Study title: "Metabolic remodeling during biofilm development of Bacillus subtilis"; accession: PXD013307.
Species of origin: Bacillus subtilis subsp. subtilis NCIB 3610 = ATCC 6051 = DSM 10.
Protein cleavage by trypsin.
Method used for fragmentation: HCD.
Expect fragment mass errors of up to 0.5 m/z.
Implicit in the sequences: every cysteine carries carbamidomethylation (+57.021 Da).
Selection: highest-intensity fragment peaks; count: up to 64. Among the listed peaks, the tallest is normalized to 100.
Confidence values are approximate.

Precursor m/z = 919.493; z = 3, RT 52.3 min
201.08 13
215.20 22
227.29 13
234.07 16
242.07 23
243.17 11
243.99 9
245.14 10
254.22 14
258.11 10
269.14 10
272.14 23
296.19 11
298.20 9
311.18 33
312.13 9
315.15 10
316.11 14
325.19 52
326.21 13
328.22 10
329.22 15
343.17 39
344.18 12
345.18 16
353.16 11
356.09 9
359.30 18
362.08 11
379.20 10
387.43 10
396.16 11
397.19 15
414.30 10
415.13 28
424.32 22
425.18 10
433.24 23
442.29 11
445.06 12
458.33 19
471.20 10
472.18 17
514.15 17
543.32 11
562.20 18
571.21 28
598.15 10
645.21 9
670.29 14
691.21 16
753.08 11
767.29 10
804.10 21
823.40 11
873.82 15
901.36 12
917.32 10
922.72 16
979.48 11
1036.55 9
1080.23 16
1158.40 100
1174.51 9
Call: AGITVGVSDIVVLDDKQEILEEAQSK, 0.99
PTMs: none; Molecular formula: C119H202N30O44; Calculated mass: 2755.4491 Da; Bonds covered: 17 of 25; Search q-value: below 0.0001; Source protein: DNA-directed RNA polymerase subunit beta' (rpoC, P37871); Position in protein: 654-679; Observed mass: 2755.457 Da
Matched peaks:
201.08 13 unknown
215.20 22 unknown
227.29 13 unknown
234.07 16 y2+
242.07 23 b3+
243.17 11 unknown
243.99 9 unknown
245.14 10 unknown
254.22 14 unknown
258.11 10 unknown
269.14 10 unknown
272.14 23 unknown
296.19 11 unknown
298.20 9 unknown
311.18 33 unknown
312.13 9 unknown
315.15 10 a4+
316.11 14 unknown
325.19 52 b4-H2O+
326.21 13 unknown
328.22 10 unknown
329.22 15 unknown
343.17 39 b4+
344.18 12 unknown
345.18 16 unknown
353.16 11 unknown
356.09 9 unknown
359.30 18 unknown
362.08 11 y3+
379.20 10 unknown
387.43 10 unknown
396.16 11 unknown
397.19 15 unknown
414.30 10 unknown
415.13 28 y4-H2O+
424.32 22 unknown
425.18 10 unknown
433.24 23 y4+
442.29 11 b5+
445.06 12 unknown
458.33 19 unknown
471.20 10 a6+
472.18 17 unknown
514.15 17 unknown
543.32 11 unknown
562.20 18 y5+
571.21 28 unknown
598.15 10 unknown
645.21 9 unknown
670.29 14 b14++
691.21 16 y6+
753.08 11 unknown
767.29 10 y13++
804.10 21 unknown
823.40 11 y14++
873.82 15 unknown
901.36 12 unknown
917.32 10 y8+
922.72 16 y16++
979.48 11 y17++
1036.55 9 y18++
1080.23 16 y19++
1158.40 100 y21++
1174.51 9 y10+